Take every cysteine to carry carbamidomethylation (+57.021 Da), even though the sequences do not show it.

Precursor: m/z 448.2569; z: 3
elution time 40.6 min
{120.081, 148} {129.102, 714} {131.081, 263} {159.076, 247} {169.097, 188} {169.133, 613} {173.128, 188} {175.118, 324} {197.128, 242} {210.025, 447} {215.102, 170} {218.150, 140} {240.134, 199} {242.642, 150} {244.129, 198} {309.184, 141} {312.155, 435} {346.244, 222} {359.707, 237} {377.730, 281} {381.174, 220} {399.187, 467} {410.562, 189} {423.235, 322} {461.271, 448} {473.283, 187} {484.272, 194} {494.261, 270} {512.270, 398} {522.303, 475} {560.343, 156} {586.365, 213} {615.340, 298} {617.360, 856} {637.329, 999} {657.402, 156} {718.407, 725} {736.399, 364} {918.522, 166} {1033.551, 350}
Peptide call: IPVDSITGVDKAK [very high]
PTMs: none
Molecular formula: C59H103N15O20
Monoisotopic mass: 1341.7504 Da
Backbone bonds with an ion: 10 of 12
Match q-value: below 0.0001
Protein match: Succinate--CoA ligase [ADP-forming] subunit beta (sucC, A0A9R0NRH5)
Species: Amycolatopsis mediterranei
Stretches of unproven order: P2-V3, A12-K13
Matched peaks:
| m/z | ion |
|---|---|
| 129.102 | y1-H2O |
| 218.150 | y2 |
| 309.184 | y6 2+ |
| 312.155 | int(PVD) |
| 346.244 | y3 |
| 359.707 | y7 2+ |
| 399.187 | int(PVDS) |
| 410.562 | y12 3+ |
| 461.271 | y4 |
| 484.272 | a5 |
| 494.261 | b5-H2O |
| 512.270 | b5 |
| 560.343 | y5 |
| 615.340 | y12 2+ |
| 617.360 | y6 |
| 718.407 | y7 |
| 918.522 | y9 |
| 1033.551 | y10 |
Likely also present: GTVDVTFR/2 at m/z 447.74, with b2 159.076, y1 175.118, y3 423.235, y4 522.303, y5 637.329, y6 736.399

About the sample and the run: The analysed material came from Amycolatopsis mediterranei S699. Sample details: material: cells. The protein sample was treated with trypsin for digestion. Spectrometer: Q Exactive.